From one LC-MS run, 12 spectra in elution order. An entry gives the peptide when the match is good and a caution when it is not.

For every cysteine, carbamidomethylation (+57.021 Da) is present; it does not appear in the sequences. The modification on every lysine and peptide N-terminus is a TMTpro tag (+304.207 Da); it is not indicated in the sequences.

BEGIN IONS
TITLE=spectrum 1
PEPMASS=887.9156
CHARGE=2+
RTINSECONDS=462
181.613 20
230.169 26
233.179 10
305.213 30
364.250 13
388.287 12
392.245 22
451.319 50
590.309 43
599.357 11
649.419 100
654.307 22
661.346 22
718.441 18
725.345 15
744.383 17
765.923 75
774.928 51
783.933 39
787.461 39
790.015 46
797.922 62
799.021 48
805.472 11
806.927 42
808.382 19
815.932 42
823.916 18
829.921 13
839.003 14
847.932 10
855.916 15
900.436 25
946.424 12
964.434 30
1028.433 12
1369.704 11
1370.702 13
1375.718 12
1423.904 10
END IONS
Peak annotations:
y3	649.419
y1	451.319
b3-64	590.309
whole tag	305.213
b1	392.245
b3	654.307
b4-64	661.346
b5-64	808.382
y4-98	718.441
p-64^2	855.916
b4	725.345
a1	364.250
b7-98	1028.433
y5-98	805.472
Match: SM[+15.9949]DAM[+15.9949]SS[+79.9663]PTK (confidence 0.90); alternatively SM[+15.9949]DAM[+15.9949]S[+79.9663]SPTK (confidence 0.05)
The doubt is over which residue is modified.
Observed mass: 1773.817 Da; Residues the ladder does not order: M2-D3, M5-S7, P8-T9

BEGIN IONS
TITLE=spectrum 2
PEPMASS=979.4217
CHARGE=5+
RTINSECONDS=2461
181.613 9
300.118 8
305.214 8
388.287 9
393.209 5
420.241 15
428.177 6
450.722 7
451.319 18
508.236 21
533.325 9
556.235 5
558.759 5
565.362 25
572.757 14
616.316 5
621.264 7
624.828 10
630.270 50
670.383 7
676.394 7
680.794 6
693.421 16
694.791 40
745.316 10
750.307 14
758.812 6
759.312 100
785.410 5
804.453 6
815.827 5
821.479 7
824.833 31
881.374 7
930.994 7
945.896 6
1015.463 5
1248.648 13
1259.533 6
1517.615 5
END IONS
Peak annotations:
b10^2	759.312
b8^2	630.270
b9^2	694.791
b11^2	824.833
y2	565.362
b6^2	508.236
y1	451.319
y3	693.421
b1	420.241
b10-18^2	750.307
b7^2	572.757
y8	1248.648
y8^2	624.828
b2	533.325
whole tag	305.214
PSD internal	300.118
y4	821.479
b5^2	450.722
b3	670.383
y3-17	676.394
b12^2	881.374
b8-18^2	621.264
y4-17	804.453
PSDQ internal	428.177
b13^2	945.896
b8	1259.533
b4	785.410
PSDQQ internal	556.235
b6	1015.463
y8-17^2	616.316
b4^2	393.209
b10	1517.615
b11-18^2	815.827
Match: DLHDDDEDEEMLETADGESM[+15.9949]NTEESNQGSTPSDQQQNK (confidence 0.90)
Observed mass: 4892.072 Da; Residues the ladder does not order: T14-T30, P31-Q34

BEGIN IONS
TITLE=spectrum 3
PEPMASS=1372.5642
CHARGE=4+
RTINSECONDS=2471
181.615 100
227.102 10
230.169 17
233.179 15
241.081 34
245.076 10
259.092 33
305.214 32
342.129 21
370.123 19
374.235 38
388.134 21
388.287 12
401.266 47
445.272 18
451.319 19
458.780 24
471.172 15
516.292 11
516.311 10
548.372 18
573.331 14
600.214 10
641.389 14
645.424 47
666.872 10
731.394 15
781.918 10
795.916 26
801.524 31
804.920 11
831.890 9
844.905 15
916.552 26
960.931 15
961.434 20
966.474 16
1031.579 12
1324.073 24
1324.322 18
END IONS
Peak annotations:
y4^2	401.266
y3	645.424
whole tag	305.214
y4	801.524
y5	916.552
y5^2	458.780
PED internal	342.129
EEE internal	388.134
y13^2 M+1	961.434
y1	451.319
EEE-18 internal	370.123
b2-98	445.272
y2	548.372
EPED internal	471.172
b10-98^2	844.905
y13^2	960.931
b4-98	573.331
y6	1031.579
y6^2	516.292
b3-98	516.311
PEDEE internal	600.214
y11^2	831.890
Match: S[+79.9663]AAGS[+79.9663]EKEEEPEDEEEEEEEEEYDEEEEEEDDDRPPK (confidence 0.65); alternatively S[+79.9663]AAGSEKEEEPEDEEEEEEEEEY[+79.9663]DEEEEEEDDDRPPK (confidence 0.25)
The doubt is over which residue is modified.
Observed mass: 5486.228 Da

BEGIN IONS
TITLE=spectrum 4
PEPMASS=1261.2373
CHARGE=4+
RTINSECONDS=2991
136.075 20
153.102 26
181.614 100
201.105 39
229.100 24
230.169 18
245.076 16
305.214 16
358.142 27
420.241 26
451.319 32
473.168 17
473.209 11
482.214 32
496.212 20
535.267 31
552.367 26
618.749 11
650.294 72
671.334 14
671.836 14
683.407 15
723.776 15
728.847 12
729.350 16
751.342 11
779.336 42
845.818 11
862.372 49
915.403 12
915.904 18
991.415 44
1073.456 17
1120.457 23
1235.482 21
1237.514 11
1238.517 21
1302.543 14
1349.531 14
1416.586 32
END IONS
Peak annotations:
b3	650.294
b5-98	862.372
b6-98	991.415
b4	779.336
PM-28 internal	201.105
y1	451.319
b2	535.267
PME internal	358.142
y2	552.367
b1	420.241
PM internal	229.100
b7-98	1120.457
b8-98	1235.482
immonium Y	136.075
y12^2 M+1	915.904
DPME internal	473.168
y9^2 M+1	729.350
whole tag	305.214
DE internal	245.076
y3	683.407
y8^2 M+1	671.836
y8^2	671.334
b9-98	1349.531
y9^2	728.847
y12^2	915.403
a4	751.342
y18^2	1237.514
Match: DDDET[+79.9663]EEDNNQDEYDPMEAEEAEDEEDDRDEEEMTK (confidence 0.90)
Observed mass: 5040.920 Da; Residues the ladder does not order: T5-E18, A19-D24, E25-D27, R29-E33

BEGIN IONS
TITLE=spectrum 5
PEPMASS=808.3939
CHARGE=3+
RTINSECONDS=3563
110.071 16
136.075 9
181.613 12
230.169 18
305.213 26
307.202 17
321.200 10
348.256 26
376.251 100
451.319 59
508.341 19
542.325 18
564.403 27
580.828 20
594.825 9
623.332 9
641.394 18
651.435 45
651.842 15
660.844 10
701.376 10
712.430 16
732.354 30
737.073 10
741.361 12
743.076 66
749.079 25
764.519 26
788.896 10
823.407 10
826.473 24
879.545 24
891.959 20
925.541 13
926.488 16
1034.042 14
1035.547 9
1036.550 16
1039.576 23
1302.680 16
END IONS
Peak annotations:
b1	376.251
y1	451.319
y3	651.435
y2	564.403
y4	764.519
whole tag	305.213
a1	348.256
b6-98	826.473
y5	879.545
y6	1039.576
b3-98	542.325
b4-98	641.394
y9-98	1302.680
immonium H	110.071
b5-98	712.430
y9-98^2	651.842
b7-98	925.541
y10-18^2	741.361
y10-98^2	701.376
y8-98^2	623.332
Match: APS[+79.9663]VANVGS[+79.9663]HCDLSLK (confidence 0.99)
Observed mass: 2422.160 Da; Residues the ladder does not order: P2-H10

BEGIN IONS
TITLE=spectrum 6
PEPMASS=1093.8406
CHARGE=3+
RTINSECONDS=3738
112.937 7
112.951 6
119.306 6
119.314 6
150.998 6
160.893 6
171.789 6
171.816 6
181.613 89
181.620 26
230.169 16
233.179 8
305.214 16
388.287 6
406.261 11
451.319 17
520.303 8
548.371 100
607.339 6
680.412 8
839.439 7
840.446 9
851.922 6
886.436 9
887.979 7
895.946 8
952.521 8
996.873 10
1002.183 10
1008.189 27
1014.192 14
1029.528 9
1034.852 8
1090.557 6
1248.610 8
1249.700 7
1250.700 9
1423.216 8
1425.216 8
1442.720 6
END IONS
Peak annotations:
y2	548.371
y1	451.319
whole tag	305.214
b1	406.261
y8 M+1	1250.700
y5	952.521
b2	520.303
y4	839.439
y8	1249.700
b3	607.339
Match: TNSM[+15.9949]S[+79.9663]SSGLGSPNRSS[+79.9663]PSIICMPK (confidence 0.15); alternatively TNSM[+15.9949]S[+79.9663]SSGLGS[+79.9663]PNRSSPSIICMPK (confidence 0.10); alternatively TNSM[+15.9949]SS[+79.9663]SGLGSPNRSS[+79.9663]PSIICMPK (confidence 0.10); alternatively TNSM[+15.9949]SSSGLGS[+79.9663]PNRSS[+79.9663]PSIICMPK (confidence 0.05)
The doubt is over which residue is modified.
Observed mass: 3278.500 Da

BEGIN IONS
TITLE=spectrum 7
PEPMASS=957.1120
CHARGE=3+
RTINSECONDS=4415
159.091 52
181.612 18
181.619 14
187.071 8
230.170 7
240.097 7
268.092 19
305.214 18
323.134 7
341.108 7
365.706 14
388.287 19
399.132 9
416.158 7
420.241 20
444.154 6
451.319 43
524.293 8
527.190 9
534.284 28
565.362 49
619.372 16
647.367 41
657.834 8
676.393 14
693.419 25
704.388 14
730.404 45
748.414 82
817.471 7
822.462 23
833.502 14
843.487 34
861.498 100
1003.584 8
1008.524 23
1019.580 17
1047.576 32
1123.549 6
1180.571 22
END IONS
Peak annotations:
b5	861.498
b4	748.414
immonium W	159.091
y2	565.362
b4-18	730.404
y1	451.319
b3	647.367
b5-18	843.487
b6	1047.576
b2	534.284
y3	693.419
y4	822.462
y6	1008.524
y8	1180.571
b1	420.241
whole tag	305.214
a6	1019.580
a3	619.372
a5	833.502
y3-17	676.393
GE internal	187.071
y7	1123.549
Match: DNLTLWTS[+79.9663]DMQGDGEEQNK (confidence 0.60); alternatively DNLTLWT[+79.9663]SDMQGDGEEQNK (confidence 0.40)
The doubt is over which residue is modified.
Observed mass: 2868.314 Da

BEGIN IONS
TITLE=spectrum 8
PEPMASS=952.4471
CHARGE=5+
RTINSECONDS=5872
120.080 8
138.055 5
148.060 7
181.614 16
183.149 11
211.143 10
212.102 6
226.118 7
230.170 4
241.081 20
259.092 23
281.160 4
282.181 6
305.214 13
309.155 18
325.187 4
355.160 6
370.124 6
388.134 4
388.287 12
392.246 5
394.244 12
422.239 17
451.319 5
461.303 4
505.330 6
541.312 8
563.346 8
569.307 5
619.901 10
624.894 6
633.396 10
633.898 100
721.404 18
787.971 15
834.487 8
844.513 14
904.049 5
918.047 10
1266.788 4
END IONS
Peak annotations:
b6^2	633.898
y2-18	259.092
PPN internal	309.155
b4	721.404
PPNL internal	422.239
b9^2	787.971
b10^2	844.513
whole tag	305.214
PL-28 internal	183.149
PL internal	211.143
b11^2	918.047
immonium F	120.080
b5	834.487
y1	148.060
PQ internal	226.118
PLA internal	282.181
PQE internal	355.160
PN internal	212.102
b2	505.330
b6-18^2	624.894
PPNLF internal	569.307
b1	392.246
PNL internal	325.187
b6	1266.788
y3-18	388.134
Match: SISEIKPPNLFPLAPQEITHCHDEDDDEEEEEEEE (confidence 0.90)
Observed mass: 4757.199 Da; Residues the ladder does not order: S3-E4, P7-N9, P12-E34

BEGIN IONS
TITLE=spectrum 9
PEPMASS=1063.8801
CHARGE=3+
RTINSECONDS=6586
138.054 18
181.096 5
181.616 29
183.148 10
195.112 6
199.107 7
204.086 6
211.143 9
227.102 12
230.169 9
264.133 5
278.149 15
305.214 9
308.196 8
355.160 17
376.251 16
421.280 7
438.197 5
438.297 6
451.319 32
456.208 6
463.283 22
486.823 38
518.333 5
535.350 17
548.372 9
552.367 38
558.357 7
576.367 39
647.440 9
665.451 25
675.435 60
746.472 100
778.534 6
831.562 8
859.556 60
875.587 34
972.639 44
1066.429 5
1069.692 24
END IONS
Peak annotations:
b5	746.472
b6	859.556
b4	675.435
y6	972.639
b3	576.367
y6^2	486.823
y2	552.367
y5	875.587
y1	451.319
y3	665.451
y7	1069.692
b2	463.283
PEQ internal	355.160
y7^2	535.350
b1	376.251
PE internal	227.102
LP-28 internal	183.148
LP internal	211.143
a3	548.372
whole tag	305.214
y3-18	647.440
PPL internal	308.196
a6	831.562
PE-28 internal	199.107
b3-18	558.357
PPLL internal	421.280
PP internal	195.112
y5^2	438.297
y4	778.534
PPPLL internal	518.333
Match: ASLVALPEQT[+79.9663]ASEEET[+79.9663]PPPLLTK (confidence 0.40); alternatively ASLVALPEQTAS[+79.9663]EEET[+79.9663]PPPLLTK (confidence 0.40); alternatively ASLVALPEQT[+79.9663]AS[+79.9663]EEETPPPLLTK (confidence 0.15)
The doubt is over which residue is modified.
Observed mass: 3188.618 Da

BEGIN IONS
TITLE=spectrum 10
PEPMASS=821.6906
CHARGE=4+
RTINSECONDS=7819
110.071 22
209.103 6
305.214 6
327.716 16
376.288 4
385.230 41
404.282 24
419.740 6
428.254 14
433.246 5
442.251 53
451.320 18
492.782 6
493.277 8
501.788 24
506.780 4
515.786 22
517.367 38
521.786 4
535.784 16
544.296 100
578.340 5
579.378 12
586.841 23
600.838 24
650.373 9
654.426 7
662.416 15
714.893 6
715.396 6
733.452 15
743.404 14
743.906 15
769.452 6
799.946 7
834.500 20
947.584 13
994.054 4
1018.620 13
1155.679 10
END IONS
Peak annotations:
b7^2	544.296
b5^2	442.251
b4^2	385.230
b2	517.367
b1	404.282
b8^2	600.838
immonium H	110.071
b6^2	515.786
y5-98	834.500
y1	451.320
b7-17^2	535.784
b3^2	327.716
b11^2 M+1	743.906
y3-98	662.416
y4-98	733.452
b11^2	743.404
y6-98	947.584
y7-98	1018.620
y2	579.378
y8-98	1155.679
b9^2	650.373
b3	654.426
b12^2	799.946
HA internal	209.103
whole tag	305.214
b10^2 M+1	715.396
b10^2	714.893
b4	769.452
b5-18^2	433.246
y8-98^2	578.340
a1	376.288
b6-18^2	506.780
Match: VIHDNFGIVEGLMTTVHAITAT[+79.9663]QK (confidence 0.99)
Observed mass: 3282.733 Da; Residues the ladder does not order: M13-T22

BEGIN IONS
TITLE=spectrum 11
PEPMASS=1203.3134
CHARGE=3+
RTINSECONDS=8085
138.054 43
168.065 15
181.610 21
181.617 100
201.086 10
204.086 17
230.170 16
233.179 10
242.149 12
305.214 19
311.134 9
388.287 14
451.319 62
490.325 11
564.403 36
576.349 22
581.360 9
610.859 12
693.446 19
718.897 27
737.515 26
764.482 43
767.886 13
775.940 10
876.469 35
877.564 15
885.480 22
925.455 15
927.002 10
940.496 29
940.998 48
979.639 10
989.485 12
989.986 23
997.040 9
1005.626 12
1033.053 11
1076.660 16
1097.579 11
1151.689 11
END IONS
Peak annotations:
y1	451.319
b12-98^2 M+1	940.998
y4	764.482
y2	564.403
b11-98^2	876.469
b12-98^2	940.496
b8-98^2	718.897
b1	737.515
b12^2 M+1	989.986
b5^2	576.349
whole tag	305.214
y3	693.446
y7	1076.660
b11^2	925.455
y5	877.564
b8^2	767.886
y6	1005.626
b12^2	989.485
QI internal	242.149
b6-98^2	610.859
b3^2	490.325
b5	1151.689
b3	979.639
AE internal	201.086
b13-98^2	997.040
Match: KLEGDS[+79.9663]TDLSDQIAELQAQIAELK (confidence 0.95)
Observed mass: 3606.918 Da; Residues the ladder does not order: L2-E3, G4-D5, S6-D8, L9-D11, I13-Q17

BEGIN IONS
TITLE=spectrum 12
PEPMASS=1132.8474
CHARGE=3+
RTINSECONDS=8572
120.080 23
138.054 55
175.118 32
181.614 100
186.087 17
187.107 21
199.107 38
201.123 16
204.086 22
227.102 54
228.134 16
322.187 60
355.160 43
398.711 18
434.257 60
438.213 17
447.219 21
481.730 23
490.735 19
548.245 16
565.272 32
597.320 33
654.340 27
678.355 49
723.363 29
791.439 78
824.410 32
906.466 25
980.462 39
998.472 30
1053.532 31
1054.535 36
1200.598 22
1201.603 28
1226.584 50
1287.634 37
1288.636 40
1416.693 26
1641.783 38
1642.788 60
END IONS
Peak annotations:
y6	791.439
b1	434.257
y13 M+1	1642.788
y2	322.187
PE internal	227.102
b9-98	1226.584
y5	678.355
PEQ internal	355.160
y10 M+1	1288.636
y13	1641.783
PE-28 internal	199.107
y10	1287.634
y8 M+1	1054.535
b2	597.320
y1	175.118
y4	565.272
b5-98	824.410
y8	1053.532
b7-98	998.472
b4-98	723.363
y9 M+1	1201.603
b3	654.340
y7	906.466
immonium F	120.080
y9	1200.598
QG internal	186.087
VQ internal	228.134
SI internal	201.123
y4-17	548.245
Match: EYGS[+79.9663]TSSIDVQGM[+15.9949]PEQSFFDILNEFR (confidence 0.40); alternatively EYGSTS[+79.9663]SIDVQGM[+15.9949]PEQSFFDILNEFR (confidence 0.30); alternatively EYGSTSS[+79.9663]IDVQGM[+15.9949]PEQSFFDILNEFR (confidence 0.15); alternatively EYGST[+79.9663]SSIDVQGM[+15.9949]PEQSFFDILNEFR (confidence 0.10)
The doubt is over which residue is modified.
Observed mass: 3395.520 Da

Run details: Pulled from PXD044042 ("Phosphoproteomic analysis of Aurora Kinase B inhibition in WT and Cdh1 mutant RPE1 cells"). The sample derives from Homo sapiens. Sample details: strain: RPE1; material: cells; tmt mix: wild type and Cdh1 mutant, barasertib and untreated. Proteolysis: trypsin. Instrument: Orbitrap Eclipse, HCD.